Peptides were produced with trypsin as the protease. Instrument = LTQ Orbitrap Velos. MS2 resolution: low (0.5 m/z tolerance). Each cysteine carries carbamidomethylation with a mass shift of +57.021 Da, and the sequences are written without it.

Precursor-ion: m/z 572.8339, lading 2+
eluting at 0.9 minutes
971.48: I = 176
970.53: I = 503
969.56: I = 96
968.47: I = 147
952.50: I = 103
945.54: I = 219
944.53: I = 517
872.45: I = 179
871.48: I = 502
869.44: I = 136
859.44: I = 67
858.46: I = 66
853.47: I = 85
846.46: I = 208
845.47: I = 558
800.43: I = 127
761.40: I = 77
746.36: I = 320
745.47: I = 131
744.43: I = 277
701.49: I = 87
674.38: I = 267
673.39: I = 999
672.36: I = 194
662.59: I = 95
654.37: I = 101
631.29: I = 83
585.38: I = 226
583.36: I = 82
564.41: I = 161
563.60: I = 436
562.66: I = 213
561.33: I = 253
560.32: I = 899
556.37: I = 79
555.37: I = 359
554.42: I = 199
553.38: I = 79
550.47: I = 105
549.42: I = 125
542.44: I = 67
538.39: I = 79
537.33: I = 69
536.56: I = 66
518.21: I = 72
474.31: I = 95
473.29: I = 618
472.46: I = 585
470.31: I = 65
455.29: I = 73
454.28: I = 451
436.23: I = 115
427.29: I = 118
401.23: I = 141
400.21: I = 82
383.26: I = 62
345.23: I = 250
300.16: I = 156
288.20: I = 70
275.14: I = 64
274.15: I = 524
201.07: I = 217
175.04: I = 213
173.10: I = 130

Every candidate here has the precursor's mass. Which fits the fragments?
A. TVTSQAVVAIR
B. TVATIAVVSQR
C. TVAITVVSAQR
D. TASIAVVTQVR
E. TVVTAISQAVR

Answer: E
Match counts for b and y ions: 6 for A, 5 for B, 7 for C, 6 for D and 18 for E.

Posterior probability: 99%
Assigned peaks: a2 173.10 | y1 175.04 | b2 201.07 | y2 274.15 | b3 300.16 | y3 345.23 | b4-H2O 383.26 | b4 401.23 | b5-H2O 454.28 | y4 473.29 | y4 M+1 474.31 | y5-H2O 542.44 | y5 560.32 | y5 M+1 561.33 | parent-H2O++ 563.60 | b6 585.38 | b7-H2O 654.37 | b7 672.36 | y6 673.39 | y6 M+1 674.38 | y7 744.43 | y7 M+1 745.47 | b8 800.43 | y8 845.47 | y8 M+1 846.46 | b9-H2O 853.47 | b9 871.48 | b9 M+1 872.45 | y9 944.53 | y9 M+1 945.54 | b10-H2O 952.50 | b10 970.53 | b10 M+1 971.48